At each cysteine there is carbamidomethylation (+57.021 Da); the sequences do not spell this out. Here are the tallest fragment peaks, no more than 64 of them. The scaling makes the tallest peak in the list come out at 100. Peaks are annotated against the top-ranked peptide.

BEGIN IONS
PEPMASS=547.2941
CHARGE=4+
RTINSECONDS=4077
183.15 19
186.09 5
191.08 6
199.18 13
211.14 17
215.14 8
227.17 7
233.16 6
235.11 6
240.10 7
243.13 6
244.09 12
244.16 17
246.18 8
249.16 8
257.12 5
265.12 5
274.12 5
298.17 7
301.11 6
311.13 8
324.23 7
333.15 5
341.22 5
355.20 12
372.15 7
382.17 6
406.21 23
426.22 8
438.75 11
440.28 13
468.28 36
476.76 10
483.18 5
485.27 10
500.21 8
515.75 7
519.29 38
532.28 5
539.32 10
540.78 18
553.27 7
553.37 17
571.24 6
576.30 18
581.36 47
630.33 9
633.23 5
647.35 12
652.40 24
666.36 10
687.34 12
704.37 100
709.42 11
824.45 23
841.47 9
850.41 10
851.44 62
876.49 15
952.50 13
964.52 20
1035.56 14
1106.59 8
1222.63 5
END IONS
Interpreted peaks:
* 704.37 = y6+
* 851.44 = y7+
* 581.36 = b6+
* 519.29 = y4+
* 468.28 = b5+
* 652.40 = b7+
* 824.45 = b9+
* 406.21 = y3+
* 964.52 = y8+
* 183.15 = a2+
* 553.37 = a6+
* 211.14 = b2+
* 1035.56 = y9+
* 952.50 = b10+
* 440.28 = a5+
* 687.34 = y6-NH3+
* 355.20 = internal PISG
* 244.09 = internal DQ
* 647.35 = y5+
* 709.42 = b8+
* 539.32 = internal PISGIA
* 630.33 = y5-NH3+
* 426.22 = y7++
* 1106.59 = y10+
* 246.18 = y2+
* 372.15 = internal DQQ
* 324.23 = b3+
* 298.17 = internal PIS
* 301.11 = internal GDQ
* 257.12 = internal QQ
* 274.12 = internal LC
* 333.15 = internal FGQ
* 1222.63 = b13+
* 186.09 = internal GQ
ID: IPISGIAGDQQAALFGQLCVK, 98%
Chemical formula: C97H160N26O29S; Calculated mass: 2185.1565 Da; Mass error: -4.2 ppm; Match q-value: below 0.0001; Measured neutral mass: 2185.147 Da

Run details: enzyme=trypsin. The mass spectrometer used was Orbitrap Fusion Lumos, with HCD as the fragmentation method.